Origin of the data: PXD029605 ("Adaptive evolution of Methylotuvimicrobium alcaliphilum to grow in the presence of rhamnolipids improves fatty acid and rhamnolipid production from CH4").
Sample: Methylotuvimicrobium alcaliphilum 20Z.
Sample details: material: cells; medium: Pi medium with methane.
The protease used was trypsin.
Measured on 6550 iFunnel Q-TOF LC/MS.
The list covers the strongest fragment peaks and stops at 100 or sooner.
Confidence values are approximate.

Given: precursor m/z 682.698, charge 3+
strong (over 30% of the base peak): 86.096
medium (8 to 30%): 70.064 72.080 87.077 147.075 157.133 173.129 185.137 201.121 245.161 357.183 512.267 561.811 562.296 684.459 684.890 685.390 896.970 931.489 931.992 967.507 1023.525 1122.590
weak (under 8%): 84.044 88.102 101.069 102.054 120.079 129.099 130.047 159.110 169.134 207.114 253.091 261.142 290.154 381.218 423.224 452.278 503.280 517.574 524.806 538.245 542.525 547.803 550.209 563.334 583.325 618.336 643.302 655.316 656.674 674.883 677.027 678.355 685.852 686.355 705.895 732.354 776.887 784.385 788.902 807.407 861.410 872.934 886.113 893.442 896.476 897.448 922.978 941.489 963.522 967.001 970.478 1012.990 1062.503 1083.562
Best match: LAATILHDQLSVFVDFEK
Match probability: 0.99
Intensity explained: 38%
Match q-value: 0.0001
Identified fragments:
423.224	y3
538.245	y4
784.385	y6
970.478	y8
1083.562	y9
732.354	y12^2
788.902	y13^2
931.489	y16^2
967.001	y17^2
963.522	b9
655.316	y11-NH3^2
922.978	y16-NH3^2
452.278	b5-H2O
941.489	b17-H2O^2
157.133	a2
677.027	precursor-NH3^3
72.080	imm(V)
84.044	imm(E-H2O)
86.096	imm(L/I)
101.069	imm(Q)
102.054	imm(E)
120.079	imm(F)
931.992	y16^2+i
967.507	y17^2+i